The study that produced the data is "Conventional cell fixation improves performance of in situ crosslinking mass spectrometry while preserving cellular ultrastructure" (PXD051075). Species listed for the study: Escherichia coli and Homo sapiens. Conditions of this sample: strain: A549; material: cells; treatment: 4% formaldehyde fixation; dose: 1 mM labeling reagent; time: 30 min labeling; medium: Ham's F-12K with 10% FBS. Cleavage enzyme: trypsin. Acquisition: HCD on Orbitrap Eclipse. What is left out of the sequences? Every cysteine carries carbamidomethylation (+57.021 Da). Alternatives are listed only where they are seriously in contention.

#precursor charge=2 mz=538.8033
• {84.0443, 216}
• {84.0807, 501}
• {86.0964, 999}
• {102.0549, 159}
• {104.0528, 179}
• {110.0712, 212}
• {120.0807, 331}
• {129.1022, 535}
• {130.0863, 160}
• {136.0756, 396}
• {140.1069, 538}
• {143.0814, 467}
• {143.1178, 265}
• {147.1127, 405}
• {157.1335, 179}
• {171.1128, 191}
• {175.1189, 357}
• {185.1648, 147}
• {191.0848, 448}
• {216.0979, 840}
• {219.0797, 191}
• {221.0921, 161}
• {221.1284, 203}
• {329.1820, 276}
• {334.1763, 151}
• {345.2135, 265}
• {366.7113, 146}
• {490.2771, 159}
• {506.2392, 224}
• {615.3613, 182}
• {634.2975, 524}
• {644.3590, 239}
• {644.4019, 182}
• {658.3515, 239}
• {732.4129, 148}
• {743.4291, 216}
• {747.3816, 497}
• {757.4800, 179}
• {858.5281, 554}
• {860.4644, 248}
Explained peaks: 147.1127 = y1 +K, 644.4019 = y5, 757.4800 = y6 +L, 858.5281 = y7 +T, 219.0797 = b2 +SM, 129.1022 = y1-H2O, 130.0863 = y1-NH3, 191.0848 = a2, 84.0443 = immonium E-H2O, 84.0807 = immonium K-NH3, 86.0964 = immonium L/I, 102.0549 = immonium E, 104.0528 = immonium M
First choice: SMTLK[Propionyl]EAIK (confidence 0.85); alternatively something unlisted (confidence 0.15)
PTMs: propionylation on K5
Elemental formula: C47H85N11O15S
Theoretical neutral mass: 1075.5947 Da
Error: -2.5 ppm
Share of listed intensity explained: 38%
Bond coverage: 4 of 8
Protein: Proteasome subunit alpha type-5 (PSMA5, P28066)
Organism: Homo sapiens
Order taken from the database: S1-M2, K5-I8
Probable co-eluting peptide: YGLVGLEPTK [z=2] - 221.0921 = b2, 334.1763 = b3, 345.2135 = y3, 644.3590 = y6, 743.4291 = y7